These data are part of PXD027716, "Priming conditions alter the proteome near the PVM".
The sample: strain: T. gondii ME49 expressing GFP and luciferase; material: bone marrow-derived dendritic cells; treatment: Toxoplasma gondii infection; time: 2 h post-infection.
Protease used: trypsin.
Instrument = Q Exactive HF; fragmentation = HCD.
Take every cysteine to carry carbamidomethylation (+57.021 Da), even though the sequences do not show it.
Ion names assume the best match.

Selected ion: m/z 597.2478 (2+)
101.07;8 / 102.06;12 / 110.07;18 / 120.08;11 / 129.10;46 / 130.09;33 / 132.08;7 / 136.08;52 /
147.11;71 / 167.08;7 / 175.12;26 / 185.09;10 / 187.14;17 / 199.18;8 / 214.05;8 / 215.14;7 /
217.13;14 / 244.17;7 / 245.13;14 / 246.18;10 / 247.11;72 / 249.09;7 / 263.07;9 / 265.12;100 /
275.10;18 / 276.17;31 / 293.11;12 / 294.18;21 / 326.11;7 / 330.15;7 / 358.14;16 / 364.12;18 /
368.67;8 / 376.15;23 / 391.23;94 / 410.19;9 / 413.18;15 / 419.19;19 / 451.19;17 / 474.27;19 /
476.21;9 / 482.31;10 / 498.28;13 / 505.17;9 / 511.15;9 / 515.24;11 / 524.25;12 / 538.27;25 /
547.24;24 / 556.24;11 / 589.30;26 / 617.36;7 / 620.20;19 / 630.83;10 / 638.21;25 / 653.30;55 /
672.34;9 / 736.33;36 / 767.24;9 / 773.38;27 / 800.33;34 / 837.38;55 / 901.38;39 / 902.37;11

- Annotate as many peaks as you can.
  147.11 y(1)+ +K, 294.18 y(2)+ +F, 391.23 y(3)+ +P, 538.27 y(4)+ +M[+15.9949], 653.30 y(5)+ +D, 800.33 y(6)+ +M[+15.9949], 901.38 y(7)+ +T, 451.19 y(7)++, 293.11 b(2)+ +EY, 129.10 y(1)-H2O+, 130.09 y(1)-NH3+, 474.27 y(4)-CH4SO+, 589.30 y(5)-CH4SO+, 736.33 y(6)-CH4SO+, 837.38 y(7)-CH4SO+, 419.19 y(7)-CH4SO++, 275.10 b(2)-H2O+, 376.15 b(3)-H2O+, 638.21 b(5)-H2O+, 102.06 a(1)+, 265.12 a(2)+, 217.13 internal PF-CO, 245.13 internal PF, 249.09 internal TM[+15.9949], 263.07 internal M[+15.9949]D, 364.12 internal TM[+15.9949]D, 511.15 internal TM[+15.9949]DM[+15.9949], 120.08 Imm-F, 136.08 Imm-Y

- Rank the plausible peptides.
  EYTM[+15.9949]DM[+15.9949]PFK [firm]

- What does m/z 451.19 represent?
  Peak at m/z 451.19, assigned y(7)++: the last 7 residues (TMDMPFK), charge 2+.

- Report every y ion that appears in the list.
  y1, y2, y3, y4, y5, y6 and y7.

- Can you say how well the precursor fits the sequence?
  The theoretical value, m/z 597.2463, yields a relative error of +2.5 ppm.

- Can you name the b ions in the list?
  b2.